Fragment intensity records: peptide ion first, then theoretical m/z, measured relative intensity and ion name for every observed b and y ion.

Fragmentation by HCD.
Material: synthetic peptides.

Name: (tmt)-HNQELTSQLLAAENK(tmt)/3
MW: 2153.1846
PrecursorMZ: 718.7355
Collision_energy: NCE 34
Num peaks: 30
305.169 100 b3++
310.184 10 y3++
345.703 10 y4++
367.229 90 b1
369.690 559 b4++
376.276 290 y1
426.232 549 b5++
437.763 10 y6++
476.756 549 b6++
481.272 60 b2
490.319 669 y2
520.272 250 b7++
584.301 999 b8++
609.331 110 b3
619.361 659 y3
640.843 659 b9++
690.398 859 y4
697.385 60 b10++
732.904 40 b11++
738.373 240 b4
761.435 899 y5
851.457 280 b5
874.520 370 y6
952.505 130 b6
987.604 70 y7
1039.537 90 b7
1115.662 10 y8
1167.596 130 b8
1280.680 50 b9
1393.764 10 b10

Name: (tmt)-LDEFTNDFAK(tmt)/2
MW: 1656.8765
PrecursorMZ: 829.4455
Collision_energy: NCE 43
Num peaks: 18
343.254 300 b1
376.276 480 y1
447.313 280 y2
458.281 999 b2
587.324 490 b3
594.381 370 y3
709.408 70 y4
734.392 190 b4
823.451 60 y5
835.440 60 b5
924.499 60 y6
949.483 50 b6
1064.510 240 b7
1071.567 30 y7
1200.610 20 y8
1211.578 30 b8
1282.615 10 b9
1315.637 10 y9

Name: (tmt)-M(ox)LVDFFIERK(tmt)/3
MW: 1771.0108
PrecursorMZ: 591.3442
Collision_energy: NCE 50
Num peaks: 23
266.692 320 y2++
331.213 60 y3++
376.276 999 y1
377.206 200 b1
387.755 40 y4++
461.290 60 y5++
490.290 140 b2
532.377 90 y2
534.824 450 y6++
589.358 30 b3
592.337 40 y7++
641.871 40 y8++
661.419 50 y3
698.414 30 y9++
704.385 140 b4
774.503 60 y4
851.453 30 b5
921.572 50 y5
1068.640 90 y6
1111.606 10 b7
1183.667 80 y7
1282.736 30 y8
1395.820 50 y9

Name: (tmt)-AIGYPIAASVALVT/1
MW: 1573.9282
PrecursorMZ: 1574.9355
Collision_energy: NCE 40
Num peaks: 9
301.207 809 b1
414.291 480 b2
471.313 999 b3
634.376 719 b4
731.429 90 y8
844.513 140 y9
915.550 100 b7
986.587 50 b8
1073.619 40 b9

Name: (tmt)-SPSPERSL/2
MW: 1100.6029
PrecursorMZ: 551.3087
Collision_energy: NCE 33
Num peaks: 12
132.102 60 y1
219.134 240 y2
317.202 999 b1
375.235 380 y3
393.211 40 y7++
442.245 949 b6++
485.761 330 b7++
501.287 599 b3
601.330 100 y5
688.362 40 y6
727.382 420 b5
785.415 969 y7

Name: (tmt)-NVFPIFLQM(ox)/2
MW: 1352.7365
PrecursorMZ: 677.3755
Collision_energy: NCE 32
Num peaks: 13
166.053 250 y1
294.112 210 y2
344.213 230 b1
407.196 60 y3
443.282 250 b2
554.264 40 y4
590.350 829 b3
687.403 100 b4
764.401 20 y6
800.487 999 b5
947.555 979 b6
1060.639 380 b7
1188.698 120 b8

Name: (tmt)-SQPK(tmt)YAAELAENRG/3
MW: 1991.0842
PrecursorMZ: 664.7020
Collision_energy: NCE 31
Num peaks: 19
317.202 400 b1
346.183 999 y3
445.261 410 b2
450.289 230 b4++
475.226 60 y4
531.821 380 b5++
546.263 120 y5
567.340 450 b6++
602.858 380 b7++
667.379 979 b8++
723.922 410 b9++
759.440 370 b10++
774.423 529 y12++
788.390 150 y7
823.961 729 b11++
838.452 110 y13++
859.427 160 y8
880.983 100 b12++
930.464 140 y9

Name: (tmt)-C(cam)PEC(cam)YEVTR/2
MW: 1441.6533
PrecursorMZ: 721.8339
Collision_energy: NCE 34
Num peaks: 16
175.119 420 y1
276.167 60 y2
375.235 280 y3
390.201 999 b1
487.254 40 b2
504.278 40 y4
616.296 170 b3
667.341 80 y5
776.327 220 b4
827.372 200 y6
939.390 170 b5
956.414 50 y7
1053.467 899 y8
1068.433 350 b6
1167.501 130 b7
1268.549 70 b8

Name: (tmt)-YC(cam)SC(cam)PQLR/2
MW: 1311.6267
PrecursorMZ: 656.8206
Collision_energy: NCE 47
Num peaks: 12
175.119 999 y1
288.203 150 y2
393.234 440 b1
416.262 30 y3
513.314 360 y4
553.264 500 b2
640.296 400 b3
673.345 80 y5
760.377 100 y6
800.327 360 b4
920.408 90 y7
1025.438 30 b6

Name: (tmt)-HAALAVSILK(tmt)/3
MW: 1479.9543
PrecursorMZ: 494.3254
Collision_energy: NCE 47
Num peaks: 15
184.118 40 b1++
219.637 190 b2++
255.155 300 b3++
311.697 200 b4++
347.216 60 b5++
367.229 350 b1
376.276 549 y1
438.266 450 b2
489.360 579 y2
509.303 999 b3
602.444 70 y3
622.387 400 b4
689.476 120 y4
693.424 220 b5
792.493 20 b6

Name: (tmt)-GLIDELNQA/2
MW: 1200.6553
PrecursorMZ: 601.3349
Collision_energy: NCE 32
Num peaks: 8
218.114 100 y2
332.156 50 y3
400.276 150 b2
513.360 320 b3
628.387 400 b4
757.429 999 b5
870.513 450 b6
984.556 240 b7

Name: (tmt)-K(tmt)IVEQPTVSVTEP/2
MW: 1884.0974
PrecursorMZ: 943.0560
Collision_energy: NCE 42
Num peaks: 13
116.071 302 y1
577.371 302 b6++
587.428 627 b1
627.895 999 b7++
677.429 116 b8++
700.512 395 b2
720.945 116 b9++
770.479 23 b10++
799.581 395 b3
928.623 697 b4
1056.682 674 b5
1153.734 23 b6
1254.782 70 b7

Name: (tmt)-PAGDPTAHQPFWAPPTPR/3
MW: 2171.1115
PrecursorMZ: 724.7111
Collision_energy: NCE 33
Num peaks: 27
175.119 50 y1
272.172 60 y2
284.166 30 y5++
398.260 30 b2
455.282 20 b3
470.272 30 y4
488.756 430 b8++
534.785 20 y9++
552.785 699 b9++
567.325 470 y5
570.308 999 b4
601.312 30 b10++
638.362 210 y6
667.361 40 b5
674.846 80 b11++
767.886 20 b12++
768.409 150 b6
801.912 80 y14++
803.404 60 b13++
824.441 150 y7
839.446 559 b7
971.510 70 y8
976.505 140 b8
1068.562 959 y9
1104.564 50 b9
1196.621 80 y10
1333.680 20 y11